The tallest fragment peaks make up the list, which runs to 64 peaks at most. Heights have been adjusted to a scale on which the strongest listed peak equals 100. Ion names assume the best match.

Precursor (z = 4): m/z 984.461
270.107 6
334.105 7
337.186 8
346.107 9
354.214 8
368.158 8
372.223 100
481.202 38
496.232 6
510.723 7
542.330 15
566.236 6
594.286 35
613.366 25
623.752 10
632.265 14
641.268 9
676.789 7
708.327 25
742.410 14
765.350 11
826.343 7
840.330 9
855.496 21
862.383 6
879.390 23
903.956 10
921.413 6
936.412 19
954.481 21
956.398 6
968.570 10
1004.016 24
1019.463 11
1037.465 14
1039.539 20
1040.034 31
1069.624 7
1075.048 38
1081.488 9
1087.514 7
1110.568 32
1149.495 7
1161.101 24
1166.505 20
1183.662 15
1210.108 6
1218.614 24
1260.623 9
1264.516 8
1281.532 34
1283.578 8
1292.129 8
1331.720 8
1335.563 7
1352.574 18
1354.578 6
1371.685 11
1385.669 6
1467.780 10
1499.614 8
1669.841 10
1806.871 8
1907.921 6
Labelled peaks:
* 372.223 = y3 +PQK
* 542.330 = y5 +GL
* 613.366 = y6 +A
* 742.410 = y7 +E
* 855.496 = y8 +L
* 968.570 = y9 +L
* 1069.624 = y10 +T
* 1183.662 = y11 +N
* 1467.780 = y13 +HF
* 1669.841 = y15 +SD
* 903.956 = y16^2+ +H
* 954.481 = y17^2+ +T
* 1004.016 = y18^2+ +V
* 1039.539 = y19^2+ +A
* 1075.048 = y20^2+ +A
* 1110.568 = y21^2+ +A
* 1161.101 = y22^2+ +T
* 1218.614 = y23^2+ +D
* 1292.129 = y24^2+ +M(ox)
* 1019.463 = y29^3+
* 481.202 = b4
* 594.286 = b5 +I
* 708.327 = b6 +N
* 765.350 = b7 +G
* 879.390 = b8 +N
* 936.412 = b9 +G
* 1037.465 = b10 +T
* 1166.505 = b11 +E
* 1281.532 = b12 +D
* 641.268 = b12^2+
* 1352.574 = b13 +A
* 676.789 = b13^2+
* 1499.614 = b14 +M(ox)
* 354.214 = y3-H2O
* 1210.108 = y23-NH3^2+
* 862.383 = b8-NH3
* 510.723 = b10-NH3^2+
* 1149.495 = b11-NH3
* 1264.516 = b12-NH3
* 632.265 = b12-H2O^2+
* 1335.563 = b13-NH3
* 956.398 = b19-NH3^2+
* 334.105 = int DAM(ox)
* 368.158 = int TEH
* 1040.034 = y19^2+ isotope
Candidate: (ac)-ATEHINGNGTEDAM(ox)DTAAAVTHSDHFNTLLEAGLPQK
Probability: 99%
PTMs: acetylation on the N-terminus and oxidation on M14; Formula: C165H256N48O62S; Theoretical neutral mass: 3933.8075 Da; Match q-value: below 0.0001; Protein match: Heterogeneous nuclear ribonucleoprotein Q (syncrip, Q6NUZ3); Location: 2-38

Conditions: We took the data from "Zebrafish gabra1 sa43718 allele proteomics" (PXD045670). The material is from Danio rerio. Conditions of this sample: material: whole brain homogenate. Cleaved with trypsin. The measurements were made on Q Exactive.